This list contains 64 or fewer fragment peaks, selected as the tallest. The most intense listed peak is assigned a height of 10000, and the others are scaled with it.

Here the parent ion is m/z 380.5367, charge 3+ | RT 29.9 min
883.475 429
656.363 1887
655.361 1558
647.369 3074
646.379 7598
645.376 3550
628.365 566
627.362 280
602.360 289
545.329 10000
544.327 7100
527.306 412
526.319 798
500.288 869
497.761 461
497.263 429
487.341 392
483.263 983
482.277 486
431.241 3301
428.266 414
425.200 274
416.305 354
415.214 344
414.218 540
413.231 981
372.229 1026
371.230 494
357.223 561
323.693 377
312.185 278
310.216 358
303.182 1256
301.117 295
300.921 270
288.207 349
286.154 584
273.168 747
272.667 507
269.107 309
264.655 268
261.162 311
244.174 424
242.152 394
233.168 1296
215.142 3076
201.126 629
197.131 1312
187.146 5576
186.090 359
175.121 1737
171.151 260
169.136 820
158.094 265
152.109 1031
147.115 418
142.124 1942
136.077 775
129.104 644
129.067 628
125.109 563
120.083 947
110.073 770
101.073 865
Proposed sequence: AGQDIELTHR
How sure: 90%
Runners-up: none
Formula: C47H78N16O17
Theoretical neutral mass: 1138.5731 Da
Precursor error: +13.3 ppm
Cleavages seen: 7 of 9
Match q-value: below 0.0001
Protein match: Transcriptional regulatory protein WalR (KII88_08455, A0AB35G179)
Protein's organism: Leuconostoc gelidum
Precursor neutral mass: 1138.588 Da
Order not shown by the fragments: A1-G2, D4-I5
Annotated peaks: y1 (175.121), y5 (655.361), y3 (413.231), a2 (101.073), y4 (526.319), immonium H (110.073), b2 (129.067), y8-NH3++ (497.761), y8-H2O++ (497.263), y7 (883.475), y2 (312.185), y1-NH3 (158.094)

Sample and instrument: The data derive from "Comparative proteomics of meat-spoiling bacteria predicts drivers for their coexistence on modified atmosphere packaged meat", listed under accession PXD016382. Sample details: material: bacterial cells; medium: meat simulation medium; time: exponential growth phase. The sample was digested using trypsin. The peptide ions were fragmented by HCD; the mass spectrometer was Q Exactive HF-X.